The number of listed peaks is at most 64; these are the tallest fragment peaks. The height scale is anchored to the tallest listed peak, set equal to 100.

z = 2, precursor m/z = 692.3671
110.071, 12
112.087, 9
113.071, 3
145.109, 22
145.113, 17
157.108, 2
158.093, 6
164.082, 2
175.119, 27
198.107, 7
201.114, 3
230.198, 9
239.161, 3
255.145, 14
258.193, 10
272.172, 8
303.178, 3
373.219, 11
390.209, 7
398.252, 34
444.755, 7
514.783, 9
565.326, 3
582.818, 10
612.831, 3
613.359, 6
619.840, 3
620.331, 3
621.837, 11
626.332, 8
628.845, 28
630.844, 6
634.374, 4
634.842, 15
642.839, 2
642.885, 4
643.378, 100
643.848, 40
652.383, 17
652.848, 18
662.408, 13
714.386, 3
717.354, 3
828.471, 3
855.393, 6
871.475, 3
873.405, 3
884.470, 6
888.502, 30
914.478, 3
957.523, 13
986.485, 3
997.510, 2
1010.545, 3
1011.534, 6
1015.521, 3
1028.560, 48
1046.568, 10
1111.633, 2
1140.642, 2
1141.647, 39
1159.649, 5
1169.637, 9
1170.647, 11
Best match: (+144.10)-IAS(+79.97)PEK(+144.10)SQR (very strong, 99%)
Modifications: an iTRAQ 4-plex tag on the N-terminus, phosphorylation on S3 and an iTRAQ 4-plex tag on K6 | Formula: C50[13C]6H99N16[15N]2O20P | Calculated mass: 1382.7163 Da | Matched intensity: 49% | Backbone bonds with an ion: 6 of 8 | Organism: Mus musculus | Measured neutral mass: 1382.720 Da
Annotation:
m/z 643.378: prec-H3PO4(2+)
m/z 1028.560: y8-H3PO4
m/z 398.252: b3-H3PO4
m/z 888.502: y6
m/z 175.119: y1
m/z 145.109: intact tag
m/z 662.408: y4
m/z 957.523: y7-H3PO4
m/z 258.193: b1
m/z 230.198: a1
m/z 112.087: immonium R-NH3
m/z 514.783: y8-H3PO4(2+)
m/z 444.755: y6(2+)
m/z 390.209: y3
m/z 158.093: y1-NH3
m/z 871.475: y6-NH3
m/z 303.178: y2
m/z 714.386: internal PEK(+144.10)SQ
m/z 157.108: y1-H2O
m/z 1111.633: b8-H3PO4

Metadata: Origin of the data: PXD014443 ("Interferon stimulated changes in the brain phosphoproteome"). Sample source (organism): Mus musculus. Experimental condition: material: primary astrocytes; extract: singly phosphorylated peptides; fraction: 2. Enzyme: trypsin. Source instrument: Q Exactive.